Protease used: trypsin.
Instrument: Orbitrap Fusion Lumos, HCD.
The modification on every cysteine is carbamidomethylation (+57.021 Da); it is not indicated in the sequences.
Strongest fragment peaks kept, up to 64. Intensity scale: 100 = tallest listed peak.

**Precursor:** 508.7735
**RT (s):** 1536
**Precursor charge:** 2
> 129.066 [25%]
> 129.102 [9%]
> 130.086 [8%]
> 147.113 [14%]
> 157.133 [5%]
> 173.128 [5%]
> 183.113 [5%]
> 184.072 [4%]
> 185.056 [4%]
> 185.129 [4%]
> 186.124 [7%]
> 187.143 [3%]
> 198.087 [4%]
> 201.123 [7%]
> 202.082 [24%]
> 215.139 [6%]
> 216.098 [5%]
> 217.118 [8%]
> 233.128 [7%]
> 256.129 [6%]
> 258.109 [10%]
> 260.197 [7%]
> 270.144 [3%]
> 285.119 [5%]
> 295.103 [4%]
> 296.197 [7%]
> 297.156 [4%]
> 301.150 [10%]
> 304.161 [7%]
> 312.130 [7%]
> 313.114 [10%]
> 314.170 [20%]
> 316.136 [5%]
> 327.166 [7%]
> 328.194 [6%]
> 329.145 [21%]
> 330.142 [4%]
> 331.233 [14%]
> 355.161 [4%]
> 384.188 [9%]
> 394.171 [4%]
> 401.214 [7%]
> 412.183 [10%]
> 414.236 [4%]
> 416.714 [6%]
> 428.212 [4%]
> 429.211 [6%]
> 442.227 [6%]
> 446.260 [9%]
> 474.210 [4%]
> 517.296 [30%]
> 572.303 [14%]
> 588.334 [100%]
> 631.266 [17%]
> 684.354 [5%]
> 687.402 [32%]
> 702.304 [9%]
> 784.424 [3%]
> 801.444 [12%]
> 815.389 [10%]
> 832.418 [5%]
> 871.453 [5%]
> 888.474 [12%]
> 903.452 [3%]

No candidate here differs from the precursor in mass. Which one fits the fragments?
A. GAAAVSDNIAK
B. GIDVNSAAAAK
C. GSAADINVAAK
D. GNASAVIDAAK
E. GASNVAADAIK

It is E, GASNVAADAIK. Tally of matched b and y ions: 4 for A, 1 for B, 3 for C, 4 for D and 13 for E.

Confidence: high, 99%
Ions assigned:
  588.334 y(6)
  687.402 y(7)
  517.296 y(5)
  129.066 b(2)
  202.082 SN internal
  329.145 AADA internal
  147.113 y(1)
  331.233 y(3)
  888.474 y(9)
  801.444 y(8)
  313.114 b(4)-17
  258.109 AAD internal
  301.150 SNV internal
  412.183 b(5)-17
  129.102 y(1)-18
  446.260 y(4)
  130.086 y(1)-17
  401.214 a(5)
  312.130 b(4)-18
  260.197 y(2)
  429.211 b(5)
  157.133 AI-28 internal
  871.453 y(9)-17
  216.098 b(3)
  198.087 b(3)-18
  185.129 AI internal
  330.142 b(4)
  184.072 SN-18 internal
  784.424 y(8)-17